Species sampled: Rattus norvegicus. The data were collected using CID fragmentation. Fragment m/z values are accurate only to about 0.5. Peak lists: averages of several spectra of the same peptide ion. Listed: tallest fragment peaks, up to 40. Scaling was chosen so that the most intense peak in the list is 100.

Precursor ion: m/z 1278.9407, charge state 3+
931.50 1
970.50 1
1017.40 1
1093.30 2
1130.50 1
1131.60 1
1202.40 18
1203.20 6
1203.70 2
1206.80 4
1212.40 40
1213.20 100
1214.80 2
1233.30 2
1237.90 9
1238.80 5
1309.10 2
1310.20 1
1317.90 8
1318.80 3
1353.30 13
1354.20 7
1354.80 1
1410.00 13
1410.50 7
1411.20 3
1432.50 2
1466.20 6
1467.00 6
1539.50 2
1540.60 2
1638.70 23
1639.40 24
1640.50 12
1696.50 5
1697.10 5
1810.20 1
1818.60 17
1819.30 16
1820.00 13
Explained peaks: y19^2 = 1202.40 | y30^3 = 1212.40 | y20^2 = 1237.90 | y21^2 = 1317.90 | y22^2 = 1353.30 | y23^2 = 1410.00 | y24^2 = 1466.20 | y27^2 = 1638.70 | y28^2 = 1696.50 | y30^2 = 1818.60 | y14 = 1820.00
Assignment: AQPFDPTFILAC(cam)APC(cam)NVIC(cam)SILFNDRFQYNDK - strong, 90%
Chemical formula: C172H256N44O50S3 | Calculated mass: 3833.8004 Da | Intensity explained: 42% | Cleavages seen: 10 of 31